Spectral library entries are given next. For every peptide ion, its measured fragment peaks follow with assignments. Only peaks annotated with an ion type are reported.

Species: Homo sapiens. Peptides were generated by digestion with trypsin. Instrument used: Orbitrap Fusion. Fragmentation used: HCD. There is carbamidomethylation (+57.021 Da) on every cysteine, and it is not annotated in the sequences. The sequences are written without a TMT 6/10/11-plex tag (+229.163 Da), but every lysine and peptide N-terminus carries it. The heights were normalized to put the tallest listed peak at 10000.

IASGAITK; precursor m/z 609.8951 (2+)
230.170[10000] = cleaved tag
315.259[2271] = a1+
343.253[2855] = b1+
376.275[2173] = y1+
386.296[398] = a2+
414.293[1173] = b2+
477.323[2000] = y2+
501.326[819] = b3+
558.346[709] = b4+
590.409[794] = y3+
601.390[729] = precursor-NH3++
629.382[2147] = b5+
661.443[580] = y4+
714.469[383] = a6+
718.465[969] = y5+
742.467[1342] = b6+
805.499[1369] = y6+
843.507[531] = b7+
876.535[2596] = y7+
Assignment confidence: 0.99